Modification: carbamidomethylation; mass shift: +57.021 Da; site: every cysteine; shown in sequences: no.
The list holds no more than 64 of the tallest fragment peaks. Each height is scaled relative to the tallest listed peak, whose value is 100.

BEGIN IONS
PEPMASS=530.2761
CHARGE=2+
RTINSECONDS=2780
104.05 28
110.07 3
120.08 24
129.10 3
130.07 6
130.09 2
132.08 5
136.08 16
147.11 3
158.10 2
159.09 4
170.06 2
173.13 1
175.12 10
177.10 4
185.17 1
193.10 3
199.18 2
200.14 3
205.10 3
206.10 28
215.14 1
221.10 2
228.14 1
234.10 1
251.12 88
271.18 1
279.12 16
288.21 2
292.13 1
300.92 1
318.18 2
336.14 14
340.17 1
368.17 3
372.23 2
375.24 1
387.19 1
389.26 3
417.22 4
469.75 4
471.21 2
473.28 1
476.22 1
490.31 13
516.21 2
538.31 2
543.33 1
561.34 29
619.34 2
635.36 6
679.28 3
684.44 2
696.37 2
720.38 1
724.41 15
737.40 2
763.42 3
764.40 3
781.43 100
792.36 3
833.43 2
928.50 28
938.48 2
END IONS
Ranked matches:
1) MFGYATTLR	very strong, 99%
Molecular formula: C48H74N12O13S
Precursor error: +14.8 ppm
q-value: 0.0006
Specificity: one end was not made by the enzyme
Order taken from the database: none
Annotation: 781.43 y(7) | 251.12 a(2) | 561.34 y(5) | 928.50 y(8) | 104.05 imm M | 120.08 imm F | 279.12 b(2) | 136.08 imm Y | 724.41 y(6) | 336.14 b(3) | 490.31 y(4) | 175.12 y(1) | 177.10 internal FG-CO | 389.26 y(3) | 205.10 internal FG | 764.40 y(7)-NH3 | 763.42 y(7)-H2O | 193.10 internal GY-CO | 368.17 internal FGY | 372.23 y(3)-NH3 | 221.10 internal GY | 288.21 y(2) | 215.14 internal TL | 473.28 y(4)-NH3 | 543.33 y(5)-H2O | 292.13 internal GYA | 271.18 y(2)-NH3

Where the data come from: Conditions of this sample: material: bacterial cells; medium: meat simulation medium; time: exponential growth phase. Proteolytic enzyme: trypsin. These are HCD spectra acquired on Q Exactive HF-X.